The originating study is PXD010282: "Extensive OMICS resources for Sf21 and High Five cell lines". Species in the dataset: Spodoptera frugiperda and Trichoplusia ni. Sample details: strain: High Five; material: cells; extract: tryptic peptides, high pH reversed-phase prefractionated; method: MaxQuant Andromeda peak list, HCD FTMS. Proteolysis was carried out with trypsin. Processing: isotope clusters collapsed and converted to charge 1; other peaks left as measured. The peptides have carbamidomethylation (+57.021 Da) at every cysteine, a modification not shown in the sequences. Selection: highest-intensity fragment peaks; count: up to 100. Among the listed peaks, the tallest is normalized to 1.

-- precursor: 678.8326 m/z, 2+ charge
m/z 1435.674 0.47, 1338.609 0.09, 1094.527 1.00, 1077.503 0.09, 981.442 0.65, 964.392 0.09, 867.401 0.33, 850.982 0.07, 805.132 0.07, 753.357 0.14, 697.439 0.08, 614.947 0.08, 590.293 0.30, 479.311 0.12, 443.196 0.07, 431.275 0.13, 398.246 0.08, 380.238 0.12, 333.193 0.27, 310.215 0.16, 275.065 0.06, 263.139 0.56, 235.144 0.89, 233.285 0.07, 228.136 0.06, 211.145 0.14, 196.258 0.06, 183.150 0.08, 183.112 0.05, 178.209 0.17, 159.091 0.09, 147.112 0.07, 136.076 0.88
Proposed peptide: YVINNYGAEWK
How sure: near certain, 99%
PTMs: none | Chemical formula: C64H89N15O18 | Mass error: -0.3 ppm | Bonds covered: 7 of 10 | From protein: Cytokine receptor (LOC113492128, A0A7E5VAE2) | Location: 690-700 | Organism: Trichoplusia ni | Stretches of unproven order: Y1-V2, G7-E9
Annotated peaks:
| m/z | ion |
|---|---|
| 1094.527 | y(9) |
| 235.144 | a(2) |
| 136.076 | imm(Y) |
| 981.442 | y(8) |
| 263.139 | b(2) |
| 867.401 | y(7) |
| 590.293 | y(5) |
| 333.193 | y(2) |
| 753.357 | y(6) |
| 159.091 | imm(W) |
| 1077.503 | y(9)-NH3 |
| 147.112 | y(1) |
| 228.136 | int IN |